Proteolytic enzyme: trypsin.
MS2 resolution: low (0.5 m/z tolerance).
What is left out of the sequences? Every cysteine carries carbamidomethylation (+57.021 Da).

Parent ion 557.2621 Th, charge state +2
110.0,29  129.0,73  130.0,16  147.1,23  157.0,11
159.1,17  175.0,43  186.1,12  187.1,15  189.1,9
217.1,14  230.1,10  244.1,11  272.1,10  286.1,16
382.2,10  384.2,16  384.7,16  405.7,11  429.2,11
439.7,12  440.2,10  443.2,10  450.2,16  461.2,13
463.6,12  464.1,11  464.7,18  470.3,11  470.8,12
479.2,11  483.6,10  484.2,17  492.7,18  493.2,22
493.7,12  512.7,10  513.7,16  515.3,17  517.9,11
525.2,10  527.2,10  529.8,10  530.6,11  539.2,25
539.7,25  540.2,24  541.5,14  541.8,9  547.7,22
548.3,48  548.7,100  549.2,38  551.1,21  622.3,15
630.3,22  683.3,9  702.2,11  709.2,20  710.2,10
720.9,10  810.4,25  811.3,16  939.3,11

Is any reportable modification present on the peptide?
No modifications to list.

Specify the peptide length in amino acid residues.
10 amino acid residues.

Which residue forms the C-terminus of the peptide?
Lysine, K.

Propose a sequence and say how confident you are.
{"SSETSGDFRK": 0.99}

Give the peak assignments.
129.0: y1-H2O
147.1: y1 or a2
157.0: b2-H2O
175.0: b2
286.1: y2-NH3 or b3-H2O
405.7: y7^2
450.2: y3
470.3: y8^2
513.7: y9^2
548.3: prec-H2O^2
622.3: y5
709.2: y6
710.2: y6 M+1
810.4: y7
939.3: y8

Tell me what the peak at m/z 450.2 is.
At m/z 450.2: y3, corresponding to the last 3 residues (FRK), charge 1+.

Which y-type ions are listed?
y3, y5, y6, y7, y8 and y9.

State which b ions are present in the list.
b2.

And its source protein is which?
Annexin A3 (ANXA3, P12429), residues 145 to 154.